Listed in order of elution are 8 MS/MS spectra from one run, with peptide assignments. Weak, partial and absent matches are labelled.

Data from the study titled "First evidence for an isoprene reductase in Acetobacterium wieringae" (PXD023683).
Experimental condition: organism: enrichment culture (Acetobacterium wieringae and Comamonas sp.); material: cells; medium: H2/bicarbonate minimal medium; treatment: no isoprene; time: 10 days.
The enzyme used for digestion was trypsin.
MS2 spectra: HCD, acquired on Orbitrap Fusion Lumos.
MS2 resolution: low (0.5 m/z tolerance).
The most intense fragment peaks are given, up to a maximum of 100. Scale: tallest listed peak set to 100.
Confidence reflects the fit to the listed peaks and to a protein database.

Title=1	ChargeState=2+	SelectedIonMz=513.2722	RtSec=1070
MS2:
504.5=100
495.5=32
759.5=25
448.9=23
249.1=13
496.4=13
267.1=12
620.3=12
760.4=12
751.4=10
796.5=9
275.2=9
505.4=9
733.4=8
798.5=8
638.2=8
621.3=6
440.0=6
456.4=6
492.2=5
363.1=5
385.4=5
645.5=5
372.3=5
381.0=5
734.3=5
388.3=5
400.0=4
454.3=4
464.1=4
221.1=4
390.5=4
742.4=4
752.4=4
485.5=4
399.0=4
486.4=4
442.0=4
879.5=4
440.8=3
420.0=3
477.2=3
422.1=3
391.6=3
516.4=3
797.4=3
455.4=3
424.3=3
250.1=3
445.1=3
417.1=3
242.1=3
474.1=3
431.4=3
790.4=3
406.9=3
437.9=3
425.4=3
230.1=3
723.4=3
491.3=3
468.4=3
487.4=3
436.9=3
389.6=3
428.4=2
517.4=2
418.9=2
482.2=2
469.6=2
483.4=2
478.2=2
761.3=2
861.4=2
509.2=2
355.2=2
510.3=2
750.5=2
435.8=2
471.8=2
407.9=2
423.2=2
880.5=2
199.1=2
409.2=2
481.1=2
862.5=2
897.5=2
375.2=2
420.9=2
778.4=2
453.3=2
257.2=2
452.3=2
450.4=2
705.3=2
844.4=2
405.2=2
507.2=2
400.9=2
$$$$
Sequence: EHNEQIKK (confidence 98%)
PTMs: none | Calculated monoisotopic mass: 1024.5302 Da | Mass error: -0.3 ppm | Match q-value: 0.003
Explained peaks: 275.2 -> y2 | 388.3 -> y3 | 516.4 -> y4 | 645.5 -> y5 | 759.5 -> y6 | 448.9 -> y7^2 | 267.1 -> b2 | 638.2 -> b5 | 751.4 -> b6 | 257.2 -> y2-H2O | 742.4 -> y6-NH3 | 249.1 -> b2-H2O | 363.1 -> b3-H2O | 492.2 -> b4-H2O | 620.3 -> b5-H2O | 733.4 -> b6-H2O | 861.4 -> b7-H2O | 504.5 -> p-H2O^2 | 752.4 -> b6 13C | 760.4 -> y6 13C

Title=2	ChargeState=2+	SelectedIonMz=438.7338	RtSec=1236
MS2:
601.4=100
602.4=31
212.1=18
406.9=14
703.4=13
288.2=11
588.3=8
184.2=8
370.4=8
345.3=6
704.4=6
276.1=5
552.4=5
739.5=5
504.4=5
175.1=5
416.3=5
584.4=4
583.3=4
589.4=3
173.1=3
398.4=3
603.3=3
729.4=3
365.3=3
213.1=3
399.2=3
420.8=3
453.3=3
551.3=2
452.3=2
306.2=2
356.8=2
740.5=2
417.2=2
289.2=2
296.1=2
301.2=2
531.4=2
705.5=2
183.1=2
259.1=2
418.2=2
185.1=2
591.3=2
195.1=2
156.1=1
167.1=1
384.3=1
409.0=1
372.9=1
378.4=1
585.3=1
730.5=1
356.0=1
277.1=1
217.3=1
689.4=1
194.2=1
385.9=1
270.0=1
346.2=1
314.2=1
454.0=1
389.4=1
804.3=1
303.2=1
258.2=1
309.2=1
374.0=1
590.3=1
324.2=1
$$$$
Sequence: M(ox)KPSELR (confidence 95%)
PTMs: oxidation on M1 | Calculated monoisotopic mass: 875.4535 Da | Mass error: -0.5 ppm | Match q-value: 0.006
Explained peaks: 175.1 -> y1 | 288.2 -> y2 | 504.4 -> y4 | 601.4 -> y5 | 729.4 -> y6 | 365.3 -> y6^2 | 276.1 -> b2 | 583.3 -> y5-H2O | 584.4 -> y5-NH3 | 345.3 -> a3 | 585.3 -> y5-NH3 13C | 602.4 -> y5 13C | 730.5 -> y6 13C

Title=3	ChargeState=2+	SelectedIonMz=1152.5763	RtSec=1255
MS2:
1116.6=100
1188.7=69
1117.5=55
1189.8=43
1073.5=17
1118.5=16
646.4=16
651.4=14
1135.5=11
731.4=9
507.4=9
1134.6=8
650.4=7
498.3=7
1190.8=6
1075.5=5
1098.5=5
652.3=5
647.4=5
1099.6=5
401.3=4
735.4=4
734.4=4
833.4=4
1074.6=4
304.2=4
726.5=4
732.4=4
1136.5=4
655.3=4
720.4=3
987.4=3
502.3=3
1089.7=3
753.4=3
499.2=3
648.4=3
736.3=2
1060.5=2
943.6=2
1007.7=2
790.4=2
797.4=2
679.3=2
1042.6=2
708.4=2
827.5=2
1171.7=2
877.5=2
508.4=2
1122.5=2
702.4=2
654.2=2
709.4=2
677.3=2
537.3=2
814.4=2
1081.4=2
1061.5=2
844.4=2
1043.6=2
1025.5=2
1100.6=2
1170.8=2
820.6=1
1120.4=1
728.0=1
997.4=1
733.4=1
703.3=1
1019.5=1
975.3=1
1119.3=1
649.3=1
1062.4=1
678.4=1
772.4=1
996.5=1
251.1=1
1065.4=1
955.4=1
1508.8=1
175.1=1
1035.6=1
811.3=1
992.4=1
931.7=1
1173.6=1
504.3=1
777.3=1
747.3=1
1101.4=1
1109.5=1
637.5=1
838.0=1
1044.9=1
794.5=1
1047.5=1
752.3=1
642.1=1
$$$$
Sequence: unassigned

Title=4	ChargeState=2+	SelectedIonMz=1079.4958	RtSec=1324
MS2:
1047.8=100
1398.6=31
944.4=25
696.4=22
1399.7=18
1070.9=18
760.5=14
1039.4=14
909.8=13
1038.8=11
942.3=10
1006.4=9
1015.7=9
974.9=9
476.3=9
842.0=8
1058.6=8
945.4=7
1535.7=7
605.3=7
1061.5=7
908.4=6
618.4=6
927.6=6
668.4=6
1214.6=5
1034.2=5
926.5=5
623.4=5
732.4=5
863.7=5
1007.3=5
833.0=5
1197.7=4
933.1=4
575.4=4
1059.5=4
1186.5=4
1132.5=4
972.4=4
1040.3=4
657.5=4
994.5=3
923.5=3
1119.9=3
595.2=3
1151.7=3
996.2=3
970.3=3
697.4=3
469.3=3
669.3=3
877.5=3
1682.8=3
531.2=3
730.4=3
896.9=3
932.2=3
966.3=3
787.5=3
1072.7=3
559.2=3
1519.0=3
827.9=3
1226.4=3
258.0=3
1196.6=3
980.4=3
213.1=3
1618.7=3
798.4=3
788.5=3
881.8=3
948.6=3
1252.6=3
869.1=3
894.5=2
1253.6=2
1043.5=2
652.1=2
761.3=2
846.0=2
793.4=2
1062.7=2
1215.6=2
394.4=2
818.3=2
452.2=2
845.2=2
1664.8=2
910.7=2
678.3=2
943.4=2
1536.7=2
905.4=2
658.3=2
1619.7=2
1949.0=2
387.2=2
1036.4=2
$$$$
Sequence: KAM(ox)EFHPDKNPGNAEAEEK (confidence 99%)
PTMs: oxidation on M3 | Calculated monoisotopic mass: 2156.9797 Da | Mass error: -1.2 ppm | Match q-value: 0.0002
Explained peaks: 944.4 -> y9 | 1058.6 -> y10 | 1398.6 -> y13 | 1015.7 -> y18^2 | 623.4 -> b5 | 760.5 -> b6 | 972.4 -> b8 | 1214.6 -> b10 | 942.3 -> b17^2 | 387.2 -> y3-H2O | 926.5 -> y9-H2O | 1196.6 -> b10-H2O | 732.4 -> a6 | 476.3 -> y4 or b4 | 842.0 -> y15^2 or b15^2 | 1006.4 -> b18^2 or y18-H2O^2 | 761.3 -> b6 13C | 945.4 -> y9 13C | 1059.5 -> y10 13C | 1215.6 -> b10 13C | 1399.7 -> y13 13C

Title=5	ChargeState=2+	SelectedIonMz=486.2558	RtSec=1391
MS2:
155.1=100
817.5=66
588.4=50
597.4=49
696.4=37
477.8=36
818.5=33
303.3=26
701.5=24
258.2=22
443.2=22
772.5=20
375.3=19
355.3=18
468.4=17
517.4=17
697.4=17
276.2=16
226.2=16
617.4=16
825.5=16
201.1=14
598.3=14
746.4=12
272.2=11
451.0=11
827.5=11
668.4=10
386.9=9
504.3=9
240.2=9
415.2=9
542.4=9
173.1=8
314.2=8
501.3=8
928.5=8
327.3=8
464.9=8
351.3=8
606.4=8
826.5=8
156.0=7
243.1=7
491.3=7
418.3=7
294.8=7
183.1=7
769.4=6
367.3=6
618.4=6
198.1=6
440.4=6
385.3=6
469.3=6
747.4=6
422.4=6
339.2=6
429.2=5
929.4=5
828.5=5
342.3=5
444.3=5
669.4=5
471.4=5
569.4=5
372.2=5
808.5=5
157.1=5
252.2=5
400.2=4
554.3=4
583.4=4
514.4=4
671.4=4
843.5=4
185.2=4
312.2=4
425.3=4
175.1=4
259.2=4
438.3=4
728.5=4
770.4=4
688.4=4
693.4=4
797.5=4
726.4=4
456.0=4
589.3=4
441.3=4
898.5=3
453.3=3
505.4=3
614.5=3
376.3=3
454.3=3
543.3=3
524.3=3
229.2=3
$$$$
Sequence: no reliable match

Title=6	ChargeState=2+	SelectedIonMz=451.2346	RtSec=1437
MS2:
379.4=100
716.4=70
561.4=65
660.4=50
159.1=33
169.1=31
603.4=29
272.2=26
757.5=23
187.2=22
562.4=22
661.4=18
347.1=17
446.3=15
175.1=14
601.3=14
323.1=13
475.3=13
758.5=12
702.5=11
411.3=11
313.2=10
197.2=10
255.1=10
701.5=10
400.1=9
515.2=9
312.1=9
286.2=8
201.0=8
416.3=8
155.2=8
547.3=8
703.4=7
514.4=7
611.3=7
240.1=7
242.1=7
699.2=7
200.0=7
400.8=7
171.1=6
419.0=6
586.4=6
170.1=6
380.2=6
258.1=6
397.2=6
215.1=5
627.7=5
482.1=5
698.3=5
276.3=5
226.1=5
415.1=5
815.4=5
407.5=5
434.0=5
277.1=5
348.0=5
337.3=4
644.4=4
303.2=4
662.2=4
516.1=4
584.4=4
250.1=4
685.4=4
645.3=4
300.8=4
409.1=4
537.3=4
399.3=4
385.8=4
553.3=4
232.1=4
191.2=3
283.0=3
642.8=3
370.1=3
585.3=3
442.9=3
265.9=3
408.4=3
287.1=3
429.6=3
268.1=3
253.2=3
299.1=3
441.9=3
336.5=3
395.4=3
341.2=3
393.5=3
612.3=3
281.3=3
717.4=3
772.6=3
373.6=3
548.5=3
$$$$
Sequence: SGPVDVAEK (confidence 95%)
PTMs: none | Calculated monoisotopic mass: 900.4553 Da | Mass error: -0.7 ppm | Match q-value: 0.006
Explained peaks: 276.3 -> y2 | 347.1 -> y3 | 446.3 -> y4 | 561.4 -> y5 | 660.4 -> y6 | 757.5 -> y7 | 379.4 -> y7^2 | 242.1 -> b3 | 341.2 -> b4 | 272.2 -> y5-H2O^2 | 537.3 -> b6-H2O | 562.4 -> y5 13C | 661.4 -> y6 13C | 758.5 -> y7 13C

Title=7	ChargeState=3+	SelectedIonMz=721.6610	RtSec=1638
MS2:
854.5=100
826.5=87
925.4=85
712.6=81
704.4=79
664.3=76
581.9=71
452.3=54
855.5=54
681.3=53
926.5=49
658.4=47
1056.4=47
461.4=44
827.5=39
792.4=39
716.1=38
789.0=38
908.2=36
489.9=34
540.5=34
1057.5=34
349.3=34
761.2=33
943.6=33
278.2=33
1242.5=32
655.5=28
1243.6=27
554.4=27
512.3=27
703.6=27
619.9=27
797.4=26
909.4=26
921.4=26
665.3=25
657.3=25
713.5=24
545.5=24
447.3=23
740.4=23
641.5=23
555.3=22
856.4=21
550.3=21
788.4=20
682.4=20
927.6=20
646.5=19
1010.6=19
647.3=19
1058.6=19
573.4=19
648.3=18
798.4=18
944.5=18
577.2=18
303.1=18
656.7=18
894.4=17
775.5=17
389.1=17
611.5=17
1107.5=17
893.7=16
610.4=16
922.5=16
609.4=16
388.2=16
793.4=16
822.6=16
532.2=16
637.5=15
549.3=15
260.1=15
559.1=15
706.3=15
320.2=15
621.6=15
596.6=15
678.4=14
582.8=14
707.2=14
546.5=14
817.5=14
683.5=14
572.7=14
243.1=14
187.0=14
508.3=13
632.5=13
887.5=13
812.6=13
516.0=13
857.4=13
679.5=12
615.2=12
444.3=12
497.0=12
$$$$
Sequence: YRETNKEGEMAGGPMYAMK (confidence 99%)
PTMs: none | Calculated monoisotopic mass: 2161.9595 Da | Mass error: +0.8 ppm | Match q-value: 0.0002
Explained peaks: 278.2 -> y2 | 349.3 -> y3 | 512.3 -> y4 | 740.4 -> y6 | 797.4 -> y7 | 854.5 -> y8 | 925.4 -> y9 | 1056.4 -> y10 | 1242.5 -> y12 | 320.2 -> b2 | 550.3 -> b4 | 664.3 -> b5 | 792.4 -> b6 | 921.4 -> b7 | 461.4 -> b7^2 | 489.9 -> b8^2 | 1107.5 -> b9 | 554.4 -> b9^2 | 619.9 -> b10^2 | 655.5 -> b11^2 | 712.6 -> b13^2 | 761.2 -> b14^2 | 826.5 -> b15^2 | 908.2 -> b16^2 | 943.6 -> b17^2 | 260.1 -> y2-H2O | 303.1 -> b2-NH3 | 532.2 -> b4-H2O | 817.5 -> b15-H2O^2 | 665.3 -> b5 13C | 793.4 -> b6 13C | 855.5 -> y8 13C | 926.5 -> y9 13C | 1057.5 -> y10 13C | 1243.6 -> y12 13C

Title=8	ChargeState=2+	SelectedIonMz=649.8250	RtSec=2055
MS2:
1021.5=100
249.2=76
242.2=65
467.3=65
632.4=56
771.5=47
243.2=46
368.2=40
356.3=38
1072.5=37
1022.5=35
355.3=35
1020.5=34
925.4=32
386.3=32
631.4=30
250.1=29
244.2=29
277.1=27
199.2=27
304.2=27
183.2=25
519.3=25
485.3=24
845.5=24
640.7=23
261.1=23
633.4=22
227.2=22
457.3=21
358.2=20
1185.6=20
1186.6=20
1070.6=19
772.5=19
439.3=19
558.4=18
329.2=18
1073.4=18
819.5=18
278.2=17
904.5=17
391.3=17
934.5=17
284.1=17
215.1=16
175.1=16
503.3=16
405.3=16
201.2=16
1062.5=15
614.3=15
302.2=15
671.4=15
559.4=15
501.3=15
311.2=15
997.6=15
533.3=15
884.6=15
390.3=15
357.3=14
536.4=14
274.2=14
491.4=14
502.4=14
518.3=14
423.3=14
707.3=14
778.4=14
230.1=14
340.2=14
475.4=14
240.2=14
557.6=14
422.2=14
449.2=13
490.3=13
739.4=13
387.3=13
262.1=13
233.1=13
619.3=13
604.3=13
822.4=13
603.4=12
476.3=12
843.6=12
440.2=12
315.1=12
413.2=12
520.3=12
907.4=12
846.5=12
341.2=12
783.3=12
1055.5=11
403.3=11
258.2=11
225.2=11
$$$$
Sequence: unidentified